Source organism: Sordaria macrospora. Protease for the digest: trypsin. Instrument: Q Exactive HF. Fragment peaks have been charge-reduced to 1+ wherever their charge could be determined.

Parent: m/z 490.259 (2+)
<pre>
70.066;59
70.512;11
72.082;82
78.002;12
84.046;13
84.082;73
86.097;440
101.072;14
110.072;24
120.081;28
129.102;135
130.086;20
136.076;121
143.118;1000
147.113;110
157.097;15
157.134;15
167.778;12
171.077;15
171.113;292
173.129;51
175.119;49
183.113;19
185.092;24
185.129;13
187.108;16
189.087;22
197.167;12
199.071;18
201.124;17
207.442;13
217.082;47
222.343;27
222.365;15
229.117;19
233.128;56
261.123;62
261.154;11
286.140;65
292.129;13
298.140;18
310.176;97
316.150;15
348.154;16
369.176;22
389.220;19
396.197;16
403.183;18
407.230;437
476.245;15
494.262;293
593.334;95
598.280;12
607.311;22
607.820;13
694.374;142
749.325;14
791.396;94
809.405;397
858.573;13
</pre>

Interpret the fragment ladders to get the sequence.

Precursor neutral mass is 978.503 Da (m/z 490.259, charge state 2+).

y ions in order from the C-terminus, measured from water plus a proton (19.018):
y1 147.113: +128.095 = K
y2 310.176: +163.063 = Y
y3 407.230: +97.054 = P
y4 494.262: +87.032 = S
y5 593.334: +99.072 = V
y6 694.374: +101.040 = T
y7 809.405: +115.031 = D
Taking the last y ion from MH+ leaves 170.11 = maybe A + V, or G + L/I; order not shown

b series read N-terminus first; origin at a proton (1.007):
b2 171.113: +170.106 = maybe A + V, or G + L/I; order not shown
b3 286.140: +115.027 = D

The steps fix {170.106}DTVSPYK, where a mass stands for residues that they leave open.

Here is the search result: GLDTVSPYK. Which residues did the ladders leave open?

- GL: calculated 170.106, observed 170.106
Peptide mass: 978.502 Da (calculated).

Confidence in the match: 0.99
Matched peaks: y_1 (147.113), y_2 (310.176), y_3 (407.230), y_4 (494.262), y_5 (593.334), y_6 (694.374), y_7 (809.405), b_2 (171.113), b_3 (286.140), y_1-H2O (129.102), y_1-NH3 (130.086), y_3-H2O (389.220), y_7-H2O (791.396), y_7-H2O^2 (396.197), b_4-H2O (369.176), a_2 (143.118), internal SP-CO (157.097), internal TV-CO (173.129), internal TV-H2O (183.113), internal SP (185.092), internal VS (187.108), internal DT-CO (189.087), internal DT-H2O (199.071), internal TV (201.124), internal DT (217.082), internal LD (229.117), internal PY-CO (233.128), internal PY (261.123), internal DTV-H2O (298.140), internal DTV (316.150), internal SPY (348.154), internal DTVS (403.183), imm(P) (70.066), imm(V) (72.082), imm(K-NH3) (84.082), imm(L/I) (86.097), imm(Y) (136.076)